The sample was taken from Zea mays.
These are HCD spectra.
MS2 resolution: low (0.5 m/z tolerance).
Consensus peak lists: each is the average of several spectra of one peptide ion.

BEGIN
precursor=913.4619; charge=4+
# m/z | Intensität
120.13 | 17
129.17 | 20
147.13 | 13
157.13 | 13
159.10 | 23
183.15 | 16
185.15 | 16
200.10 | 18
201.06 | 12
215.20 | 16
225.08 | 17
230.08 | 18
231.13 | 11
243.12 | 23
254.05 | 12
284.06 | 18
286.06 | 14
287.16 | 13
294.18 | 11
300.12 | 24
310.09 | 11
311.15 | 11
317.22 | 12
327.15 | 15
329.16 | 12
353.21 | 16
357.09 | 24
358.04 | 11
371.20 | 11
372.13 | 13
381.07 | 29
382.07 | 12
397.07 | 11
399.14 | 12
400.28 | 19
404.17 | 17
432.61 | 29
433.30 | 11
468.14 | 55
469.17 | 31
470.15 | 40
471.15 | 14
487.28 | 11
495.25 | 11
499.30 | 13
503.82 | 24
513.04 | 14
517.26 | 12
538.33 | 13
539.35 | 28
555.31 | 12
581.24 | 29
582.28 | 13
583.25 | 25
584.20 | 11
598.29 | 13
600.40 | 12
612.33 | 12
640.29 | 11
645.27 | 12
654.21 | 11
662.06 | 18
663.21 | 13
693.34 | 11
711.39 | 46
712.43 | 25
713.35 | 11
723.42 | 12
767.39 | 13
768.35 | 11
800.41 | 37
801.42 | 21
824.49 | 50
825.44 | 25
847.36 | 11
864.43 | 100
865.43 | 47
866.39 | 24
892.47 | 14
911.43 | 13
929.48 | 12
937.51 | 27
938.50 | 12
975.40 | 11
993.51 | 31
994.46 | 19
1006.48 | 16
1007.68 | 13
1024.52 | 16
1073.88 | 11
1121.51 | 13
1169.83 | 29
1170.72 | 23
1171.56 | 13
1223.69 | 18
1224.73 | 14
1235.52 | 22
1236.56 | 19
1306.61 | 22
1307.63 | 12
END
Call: LAGIDLQILSAQVTQSTDFTELANQEPWLSSM(+15.99)K - 0.99
PTMs: oxidation on M32; Calculated mass: 3649.8185 Da; Intensity explained: 47%; Residues the ladder does not order: L1-A2, G3-D5, A11-Q12, V13-L22
Labelled peaks: y(7) at 864.43, y(4) at 468.14, b(8) at 824.49, y(7)+i at 865.43, b(7) at 711.39, b(5) at 470.15, y(8) at 993.51, y(5) at 581.24, y(3) at 381.07, b(9) at 937.51, b(7)+i at 712.43, b(8)+i at 825.44, b(6) at 583.25, imm. W at 159.10, y(10) at 1235.52, y(11) at 1306.61, y(10)+i at 1236.56, y(8)+i at 994.46, b(12) at 1223.69, imm. F at 120.13, b(2) at 185.15, b(10) at 1024.52, a(4) at 327.15, b(5)+i at 471.15, b(12)+i at 1224.73, y(9) at 1121.51, y(1) at 147.13, y(6) at 767.39, y(5)+i at 582.28, b(9)+i at 938.50, a(6) at 555.31, y(11)+i at 1307.63, y(8)-H2O at 975.40, y(2) at 294.18, b(6)+i at 584.20, y(7)-NH3 at 847.36, b(7)-H2O at 693.34